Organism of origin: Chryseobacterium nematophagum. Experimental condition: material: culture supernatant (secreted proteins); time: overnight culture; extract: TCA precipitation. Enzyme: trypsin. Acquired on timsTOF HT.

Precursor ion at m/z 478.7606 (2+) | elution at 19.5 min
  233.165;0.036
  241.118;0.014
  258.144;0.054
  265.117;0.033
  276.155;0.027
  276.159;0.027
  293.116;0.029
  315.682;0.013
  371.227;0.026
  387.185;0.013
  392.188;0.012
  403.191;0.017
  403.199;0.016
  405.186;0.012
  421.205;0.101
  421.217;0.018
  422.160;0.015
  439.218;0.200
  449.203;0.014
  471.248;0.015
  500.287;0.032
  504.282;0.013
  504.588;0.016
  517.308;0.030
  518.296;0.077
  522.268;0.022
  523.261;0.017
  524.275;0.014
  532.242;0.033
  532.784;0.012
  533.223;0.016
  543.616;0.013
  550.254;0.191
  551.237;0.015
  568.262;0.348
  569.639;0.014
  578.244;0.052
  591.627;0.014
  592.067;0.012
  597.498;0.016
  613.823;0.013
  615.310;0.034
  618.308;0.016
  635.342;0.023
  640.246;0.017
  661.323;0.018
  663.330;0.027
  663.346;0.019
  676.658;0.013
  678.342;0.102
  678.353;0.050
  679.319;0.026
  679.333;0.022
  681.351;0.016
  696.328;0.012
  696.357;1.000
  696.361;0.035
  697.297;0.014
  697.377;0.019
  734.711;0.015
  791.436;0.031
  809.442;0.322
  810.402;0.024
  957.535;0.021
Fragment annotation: 233.165 -> a2, 258.144 -> y2-H2O, 276.155 -> y2, 371.227 -> int(IKE), 421.205 -> y3-H2O, 439.218 -> y3, 500.287 -> b4-H2O, 518.296 -> b4, 550.254 -> y4-H2O, 551.237 -> y4-NH3, 568.262 -> y4, 663.346 -> b5-H2O, 678.342 -> y5-H2O, 679.333 -> y5-NH3, 681.351 -> b5, 696.357 -> y5, 791.436 -> y6-H2O, 809.442 -> y6, 810.402 -> b6
Assignment: FIKEYEK 99%
Precursor mass error: +5.4 ppm | Observed mass: 955.507 Da | Order taken from the database: none